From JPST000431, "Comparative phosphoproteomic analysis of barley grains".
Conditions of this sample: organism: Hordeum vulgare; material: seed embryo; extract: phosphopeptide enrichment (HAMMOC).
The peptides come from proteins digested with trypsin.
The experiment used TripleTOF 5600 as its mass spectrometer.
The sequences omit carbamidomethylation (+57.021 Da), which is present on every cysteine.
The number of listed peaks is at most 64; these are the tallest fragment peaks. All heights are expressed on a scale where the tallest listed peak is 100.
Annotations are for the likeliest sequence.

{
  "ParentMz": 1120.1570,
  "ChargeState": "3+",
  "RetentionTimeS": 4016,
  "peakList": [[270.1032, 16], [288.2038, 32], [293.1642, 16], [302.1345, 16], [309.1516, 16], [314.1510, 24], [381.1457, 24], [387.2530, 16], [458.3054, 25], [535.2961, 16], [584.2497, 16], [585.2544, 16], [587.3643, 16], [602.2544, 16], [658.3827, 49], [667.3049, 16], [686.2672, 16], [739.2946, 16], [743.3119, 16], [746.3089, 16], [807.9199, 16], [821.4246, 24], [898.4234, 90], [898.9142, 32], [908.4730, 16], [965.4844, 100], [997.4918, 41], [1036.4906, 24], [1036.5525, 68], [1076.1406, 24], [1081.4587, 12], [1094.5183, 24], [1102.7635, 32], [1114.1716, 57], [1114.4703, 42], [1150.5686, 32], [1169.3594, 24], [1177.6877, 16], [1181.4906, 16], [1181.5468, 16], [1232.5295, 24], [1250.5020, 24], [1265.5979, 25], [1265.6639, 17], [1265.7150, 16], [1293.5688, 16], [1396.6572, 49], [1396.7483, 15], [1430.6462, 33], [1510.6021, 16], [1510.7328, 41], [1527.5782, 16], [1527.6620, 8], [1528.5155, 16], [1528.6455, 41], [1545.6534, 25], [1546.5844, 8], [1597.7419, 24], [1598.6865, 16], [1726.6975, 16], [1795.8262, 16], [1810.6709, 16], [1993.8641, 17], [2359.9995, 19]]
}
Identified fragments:
* 270.1032 = b3-NH3
* 288.2038 = y2
* 302.1345 = internal TEA
* 458.3054 = y4
* 658.3827 = y6
* 686.2672 = b7-NH3
* 898.4234 = y17++
* 908.4730 = y8
* 1036.5525 = y10
* 1114.1716 = precursor-H2O+++
* 1114.4703 = precursor-NH3+++
* 1150.5686 = y11
* 1181.4906 = b12-NH3
* 1265.5979 = y12
* 1396.6572 = y13
* 1527.6620 = y29-H2O++
* 1546.5844 = b15-NH3
* 1597.7419 = y15
* 1795.8262 = y17
Assignment: QGTEADTATHVSS[Phospho]PTPTSNMDNAGSYAEAVLR (possible); QGTEADTATHVS[Phospho]SPTPTSNMDNAGSYAEAVLR (unlikely); QGTEADTAT[Phospho]HVSSPTPTSNMDNAGSYAEAVLR (unlikely); QGTEADTATHVSSPT[Phospho]PTSNMDNAGSYAEAVLR (unlikely)
Precursor neutral mass: 3357.449 Da